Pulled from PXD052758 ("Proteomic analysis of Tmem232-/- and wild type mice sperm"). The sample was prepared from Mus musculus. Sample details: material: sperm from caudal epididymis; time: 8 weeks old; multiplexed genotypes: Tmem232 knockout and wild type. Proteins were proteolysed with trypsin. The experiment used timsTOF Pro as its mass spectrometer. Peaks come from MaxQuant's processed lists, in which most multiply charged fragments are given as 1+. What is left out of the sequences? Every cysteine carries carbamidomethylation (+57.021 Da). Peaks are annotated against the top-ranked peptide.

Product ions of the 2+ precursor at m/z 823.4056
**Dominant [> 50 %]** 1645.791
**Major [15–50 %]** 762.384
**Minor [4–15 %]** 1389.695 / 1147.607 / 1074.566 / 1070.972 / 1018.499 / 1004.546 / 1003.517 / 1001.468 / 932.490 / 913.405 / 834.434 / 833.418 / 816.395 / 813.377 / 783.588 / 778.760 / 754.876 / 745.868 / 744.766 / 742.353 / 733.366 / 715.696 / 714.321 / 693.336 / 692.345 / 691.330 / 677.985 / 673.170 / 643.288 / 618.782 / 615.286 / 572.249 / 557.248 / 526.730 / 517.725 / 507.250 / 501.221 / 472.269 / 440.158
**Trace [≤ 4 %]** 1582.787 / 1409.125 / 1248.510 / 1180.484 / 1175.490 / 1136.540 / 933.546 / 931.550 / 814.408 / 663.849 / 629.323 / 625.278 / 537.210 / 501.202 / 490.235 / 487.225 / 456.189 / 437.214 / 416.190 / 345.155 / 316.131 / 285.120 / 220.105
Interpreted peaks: 316.131 = int PM(+15.99)A, 437.214 = b6-CH4SO, 490.235 = y5-NH3, 501.221 = b6, 507.250 = y5, 572.249 = b7, 625.278 = b8-H2O, 643.288 = b8, 714.321 = b9, 762.384 = y8, 813.377 = b10, 814.408 = parent-H2O^2, 816.395 = y9-NH3, 833.418 = y9, 932.490 = y10, 1003.517 = y11, 1074.566 = y12, 1389.695 = y15
Possible identities:
* AAGGPM(+15.99)AAAVAAPSAGMTK: fairly high
Formula: C68H116N20O23S2; Calculated monoisotopic mass: 1644.7964 Da; Share of listed intensity explained: 30%; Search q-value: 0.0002; Protein match: Golgi-associated RAB2B interactor protein 3 (Garin3, Q5STT6); Residues: 346-364; Protein's organism: Mus musculus; Observed mass: 1644.797 Da; Order not fixed by the main ion series: A1-G4, P5-M6, A12-S14, A15-K19